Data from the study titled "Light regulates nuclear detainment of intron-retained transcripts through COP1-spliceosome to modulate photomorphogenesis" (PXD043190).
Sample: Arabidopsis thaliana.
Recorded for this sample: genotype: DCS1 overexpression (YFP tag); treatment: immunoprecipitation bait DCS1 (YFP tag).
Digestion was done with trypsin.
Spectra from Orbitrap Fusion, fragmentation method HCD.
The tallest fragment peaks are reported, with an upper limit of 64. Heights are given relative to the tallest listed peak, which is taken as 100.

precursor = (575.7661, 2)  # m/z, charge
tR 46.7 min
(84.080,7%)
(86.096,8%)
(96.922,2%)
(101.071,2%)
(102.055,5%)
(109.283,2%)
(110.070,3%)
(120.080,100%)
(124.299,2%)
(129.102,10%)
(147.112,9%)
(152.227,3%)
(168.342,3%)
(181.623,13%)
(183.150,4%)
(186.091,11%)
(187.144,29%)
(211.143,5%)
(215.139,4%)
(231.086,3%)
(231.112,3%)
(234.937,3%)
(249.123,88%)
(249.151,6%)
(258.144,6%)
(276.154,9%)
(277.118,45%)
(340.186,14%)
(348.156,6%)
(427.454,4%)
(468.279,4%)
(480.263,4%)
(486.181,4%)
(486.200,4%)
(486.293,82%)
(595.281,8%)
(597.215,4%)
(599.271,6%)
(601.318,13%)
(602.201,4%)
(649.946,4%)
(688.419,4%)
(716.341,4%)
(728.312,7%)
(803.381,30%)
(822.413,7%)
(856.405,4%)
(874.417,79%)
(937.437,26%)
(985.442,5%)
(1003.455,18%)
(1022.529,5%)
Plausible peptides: {"FEASDDPLEK": "very high"}
Theoretical neutral mass: 1149.5190 Da
Error: -1.2 ppm
Backbone bonds with an ion: 8 of 9
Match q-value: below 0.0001
Protein: ABC transporter G family member 11 (ABCG11, Q8RXN0)
Species: Arabidopsis thaliana
Order not fixed by the main ion series: P7-L8
Ions assigned:
(84.080,7%) <immonium K-NH3>
(86.096,8%) <immonium L/I>
(96.922,2%) <none>
(101.071,2%) <none>
(102.055,5%) <immonium E>
(109.283,2%) <none>
(110.070,3%) <none>
(120.080,100%) <immonium F>
(124.299,2%) <none>
(129.102,10%) <y1-H2O+>
(147.112,9%) <y1+>
(152.227,3%) <none>
(168.342,3%) <none>
(181.623,13%) <none>
(183.150,4%) <internal PL-CO>
(186.091,11%) <none>
(187.144,29%) <none>
(211.143,5%) <internal PL>
(215.139,4%) <none>
(231.086,3%) <none>
(231.112,3%) <none>
(234.937,3%) <none>
(249.123,88%) <a2+>
(249.151,6%) <none>
(258.144,6%) <y2-H2O+>
(276.154,9%) <y2+>
(277.118,45%) <b2+>
(340.186,14%) <internal PLE>
(348.156,6%) <b3+>
(427.454,4%) <none>
(468.279,4%) <y4-H2O+>
(480.263,4%) <none>
(486.181,4%) <none>
(486.200,4%) <none>
(486.293,82%) <y4+>
(595.281,8%) <none>
(597.215,4%) <none>
(599.271,6%) <none>
(601.318,13%) <y5+>
(602.201,4%) <none>
(649.946,4%) <none>
(688.419,4%) <none>
(716.341,4%) <y6+>
(728.312,7%) <none>
(803.381,30%) <y7+>
(822.413,7%) <none>
(856.405,4%) <y8-H2O+>
(874.417,79%) <y8+>
(937.437,26%) <none>
(985.442,5%) <y9-H2O+>
(1003.455,18%) <y9+>
(1022.529,5%) <none>